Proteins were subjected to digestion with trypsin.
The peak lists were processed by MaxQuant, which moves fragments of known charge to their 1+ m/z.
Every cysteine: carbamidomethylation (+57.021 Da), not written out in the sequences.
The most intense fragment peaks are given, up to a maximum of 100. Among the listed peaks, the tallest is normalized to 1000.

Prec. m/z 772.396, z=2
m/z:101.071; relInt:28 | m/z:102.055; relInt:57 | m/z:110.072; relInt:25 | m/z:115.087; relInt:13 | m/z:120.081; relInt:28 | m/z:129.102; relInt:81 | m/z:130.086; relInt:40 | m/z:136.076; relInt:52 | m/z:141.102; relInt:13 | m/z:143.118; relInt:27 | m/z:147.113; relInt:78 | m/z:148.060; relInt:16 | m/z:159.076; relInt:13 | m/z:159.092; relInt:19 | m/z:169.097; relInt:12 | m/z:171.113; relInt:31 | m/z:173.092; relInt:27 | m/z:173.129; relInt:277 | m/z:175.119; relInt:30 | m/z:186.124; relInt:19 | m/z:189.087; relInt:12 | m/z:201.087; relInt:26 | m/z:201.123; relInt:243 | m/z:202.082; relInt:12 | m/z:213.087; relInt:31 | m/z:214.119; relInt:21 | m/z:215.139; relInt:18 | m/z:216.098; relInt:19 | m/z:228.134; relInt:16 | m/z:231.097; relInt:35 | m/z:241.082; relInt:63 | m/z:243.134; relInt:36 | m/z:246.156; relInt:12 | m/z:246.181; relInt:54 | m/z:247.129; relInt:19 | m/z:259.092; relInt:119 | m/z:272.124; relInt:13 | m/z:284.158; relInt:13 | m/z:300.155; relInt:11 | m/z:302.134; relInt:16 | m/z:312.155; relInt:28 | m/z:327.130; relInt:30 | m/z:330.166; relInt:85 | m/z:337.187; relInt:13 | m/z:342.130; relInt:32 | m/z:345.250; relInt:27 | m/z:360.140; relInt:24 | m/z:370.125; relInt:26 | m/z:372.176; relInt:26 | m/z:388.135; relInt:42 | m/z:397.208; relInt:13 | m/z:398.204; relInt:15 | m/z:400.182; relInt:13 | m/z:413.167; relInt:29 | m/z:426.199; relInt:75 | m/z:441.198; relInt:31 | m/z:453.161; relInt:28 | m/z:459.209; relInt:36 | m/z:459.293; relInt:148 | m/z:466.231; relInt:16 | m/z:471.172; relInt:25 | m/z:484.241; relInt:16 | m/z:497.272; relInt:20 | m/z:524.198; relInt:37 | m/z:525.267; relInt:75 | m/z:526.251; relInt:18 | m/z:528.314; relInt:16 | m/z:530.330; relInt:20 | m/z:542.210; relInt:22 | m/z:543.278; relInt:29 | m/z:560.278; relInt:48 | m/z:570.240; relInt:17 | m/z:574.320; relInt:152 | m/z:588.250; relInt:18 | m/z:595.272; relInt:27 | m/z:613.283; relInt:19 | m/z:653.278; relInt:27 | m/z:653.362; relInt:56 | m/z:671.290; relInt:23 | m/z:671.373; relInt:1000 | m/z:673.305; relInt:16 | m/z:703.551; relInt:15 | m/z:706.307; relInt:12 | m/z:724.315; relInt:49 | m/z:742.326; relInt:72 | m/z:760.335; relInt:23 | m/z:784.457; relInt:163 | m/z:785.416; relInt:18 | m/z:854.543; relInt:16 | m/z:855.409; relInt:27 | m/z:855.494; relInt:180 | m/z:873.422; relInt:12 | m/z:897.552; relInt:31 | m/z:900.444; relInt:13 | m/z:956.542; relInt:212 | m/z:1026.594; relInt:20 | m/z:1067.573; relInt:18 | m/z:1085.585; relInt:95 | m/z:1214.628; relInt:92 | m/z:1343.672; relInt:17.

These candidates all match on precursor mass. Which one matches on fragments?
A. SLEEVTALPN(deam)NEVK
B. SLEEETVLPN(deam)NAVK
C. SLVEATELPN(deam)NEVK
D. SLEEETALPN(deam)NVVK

SLEEETALPN(deam)NVVK (D).

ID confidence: probable, 95%
Fragment annotation:
m/z 102.055: Imm-E
m/z 129.102: y1-H2O
m/z 130.086: y1-NH3
m/z 147.113: y1
m/z 173.092: internal TA
m/z 173.129: a2
m/z 186.124: internal NV-CO
m/z 201.123: b2
m/z 213.087: internal PN(deam)
m/z 214.119: internal NV
m/z 215.139: internal LE-CO
m/z 231.097: internal ET
m/z 241.082: internal EE-H2O
m/z 243.134: internal LE
m/z 246.181: y2
m/z 259.092: internal EE
m/z 302.134: internal ETA
m/z 312.155: b3-H2O
m/z 327.130: internal PN(deam)N
m/z 330.166: b3
m/z 342.130: internal EET-H2O
m/z 345.250: y3
m/z 360.140: internal EET
m/z 370.125: internal EEE-H2O
m/z 372.176: internal LEE
m/z 388.135: internal EEE
m/z 397.208: internal ALPN(deam)
m/z 426.199: internal PN(deam)NV
m/z 441.198: b4-H2O
m/z 459.209: b4
m/z 459.293: y4
m/z 525.267: internal PN(deam)NVV
m/z 570.240: b5-H2O
m/z 574.320: y5
m/z 588.250: b5
m/z 671.290: b6-H2O
m/z 671.373: y6
m/z 742.326: b7-H2O
m/z 760.335: b7
m/z 784.457: y7
m/z 855.409: b8-H2O
m/z 855.494: y8
m/z 873.422: b8
m/z 956.542: y9
m/z 1067.573: y10-H2O
m/z 1085.585: y10
m/z 1214.628: y11
m/z 1343.672: y12